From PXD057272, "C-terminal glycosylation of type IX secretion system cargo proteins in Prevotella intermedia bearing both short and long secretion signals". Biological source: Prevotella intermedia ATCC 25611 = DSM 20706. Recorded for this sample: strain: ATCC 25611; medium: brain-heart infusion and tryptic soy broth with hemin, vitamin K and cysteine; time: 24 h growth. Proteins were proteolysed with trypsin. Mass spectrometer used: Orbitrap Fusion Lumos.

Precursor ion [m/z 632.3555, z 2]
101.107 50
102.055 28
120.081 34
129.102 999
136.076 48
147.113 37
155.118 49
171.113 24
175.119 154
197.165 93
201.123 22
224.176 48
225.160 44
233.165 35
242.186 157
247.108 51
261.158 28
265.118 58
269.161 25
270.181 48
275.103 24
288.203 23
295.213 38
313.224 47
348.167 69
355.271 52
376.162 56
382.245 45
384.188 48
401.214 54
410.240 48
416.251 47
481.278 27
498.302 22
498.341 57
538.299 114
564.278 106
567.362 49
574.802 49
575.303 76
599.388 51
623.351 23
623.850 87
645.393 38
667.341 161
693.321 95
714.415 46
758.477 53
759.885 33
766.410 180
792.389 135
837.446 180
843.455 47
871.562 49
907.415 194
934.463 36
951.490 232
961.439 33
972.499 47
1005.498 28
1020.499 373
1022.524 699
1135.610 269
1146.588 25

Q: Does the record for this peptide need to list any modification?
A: No modifications to list.

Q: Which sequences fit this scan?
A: KLANAVESYLR
Estimated confidence: 99%

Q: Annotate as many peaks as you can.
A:
y9+ 1022.524
y10+ 1135.610
y8+ 951.490
y7+ 837.446
y6+ 766.410
y5+ 667.341
b2+ 242.186
y1+ 175.119
y4+ 538.299
a1+ 101.107
b2-H2O+ 224.176
b4-NH3+ 410.240
imm(Y) 136.076
b3+ 313.224
b2-NH3+ 225.160
b3-H2O+ 295.213
y8-NH3+ 934.463
y9-NH3+ 1005.498
imm(E) 102.055
b5-NH3+ 481.278
internal AV 171.113
prec-H2O++ 623.351
y2+ 288.203
b5+ 498.302

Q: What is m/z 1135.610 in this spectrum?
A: m/z 1135.610 = y10+; the last 10 residues (LANAVESYLR), charge 1+.